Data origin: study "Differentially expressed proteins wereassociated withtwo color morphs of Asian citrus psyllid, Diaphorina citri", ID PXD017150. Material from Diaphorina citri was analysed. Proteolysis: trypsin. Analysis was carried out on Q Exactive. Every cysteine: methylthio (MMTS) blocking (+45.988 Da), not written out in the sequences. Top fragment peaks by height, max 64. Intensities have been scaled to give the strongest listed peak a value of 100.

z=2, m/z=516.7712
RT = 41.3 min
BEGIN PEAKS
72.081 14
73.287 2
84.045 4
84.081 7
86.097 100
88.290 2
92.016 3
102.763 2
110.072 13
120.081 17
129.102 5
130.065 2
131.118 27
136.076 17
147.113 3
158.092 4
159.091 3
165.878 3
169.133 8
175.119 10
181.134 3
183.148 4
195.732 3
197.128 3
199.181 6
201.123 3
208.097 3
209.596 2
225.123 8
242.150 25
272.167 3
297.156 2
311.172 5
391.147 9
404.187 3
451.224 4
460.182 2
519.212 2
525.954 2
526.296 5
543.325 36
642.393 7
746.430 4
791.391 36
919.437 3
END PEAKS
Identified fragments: 175.119 (y1 +R), 543.325 (y5), 272.167 (y5(2+)), 642.393 (y6 +V), 791.391 (y7 +C), 242.150 (b2 +LQ), 391.147 (b3 +C), 158.092 (y1-NH3), 526.296 (y5-NH3), 451.224 (y8-H2O(2+)), 225.123 (b2-NH3), 169.133 (int(VP-CO)), 197.128 (int(VP)), 201.123 (int(LS)), 72.081 (imm. V), 84.045 (imm. Q-NH3), 86.097 (imm. L/I)
Match: LQCVPLSAR [99%]
Elemental formula: C43H77N13O12S2
Precursor error: +2.2 ppm
Explained intensity: 65%
Source protein: Very low-density lipoprotein receptor-like (LOC103518120, A0A3Q0JGI2)
Location: 222-230
Taxon: Diaphorina citri